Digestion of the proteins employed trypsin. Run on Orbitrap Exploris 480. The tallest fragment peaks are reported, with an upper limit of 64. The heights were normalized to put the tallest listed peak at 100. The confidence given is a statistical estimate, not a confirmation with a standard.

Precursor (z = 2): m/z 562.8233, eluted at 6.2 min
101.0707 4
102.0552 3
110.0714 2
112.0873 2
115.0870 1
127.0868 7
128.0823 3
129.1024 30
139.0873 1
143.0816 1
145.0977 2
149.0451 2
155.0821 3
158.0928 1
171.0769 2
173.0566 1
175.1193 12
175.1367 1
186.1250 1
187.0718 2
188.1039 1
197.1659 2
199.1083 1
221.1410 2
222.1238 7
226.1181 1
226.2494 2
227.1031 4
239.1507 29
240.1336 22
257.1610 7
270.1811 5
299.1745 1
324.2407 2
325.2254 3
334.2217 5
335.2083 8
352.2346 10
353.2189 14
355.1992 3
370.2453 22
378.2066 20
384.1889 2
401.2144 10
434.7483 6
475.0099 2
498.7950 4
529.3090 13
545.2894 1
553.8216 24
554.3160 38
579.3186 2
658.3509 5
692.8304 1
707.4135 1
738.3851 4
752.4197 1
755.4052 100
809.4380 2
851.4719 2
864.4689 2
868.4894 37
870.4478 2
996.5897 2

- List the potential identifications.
  QKLPEKPER
Confidence: very strong, 99%
Competing matches: -

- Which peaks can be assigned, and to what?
  a1 101.0707
immonium E 102.0552
immonium R-17 112.0873
y1-17 158.0928
y1 175.1193
internal-PE-28 199.1083
internal-PE 227.1031
b2-18 239.1507
b2-17 240.1336
b2 257.1610
b3-18 352.2346
b3-17 353.2189
internal-PEK 355.1992
b3 370.2453
y6^2+ 378.2066
y3-17 384.1889
y3 401.2144
y7^2+ 434.7483
y8^2+ 498.7950
y4 529.3090
precursor-18^2+ 553.8216
precursor-17^2+ 554.3160
b5-17 579.3186
y5 658.3509
b6-17 707.4135
y6-17 738.3851
y6 755.4052
y7 868.4894
y8 996.5897

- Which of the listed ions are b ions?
  b2 and b3.

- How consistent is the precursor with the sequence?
  The calculated m/z equals 562.8248; accordingly, the error equals -2.6 ppm.

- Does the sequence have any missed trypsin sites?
  Cleavage was missed after K2, for a total of 1.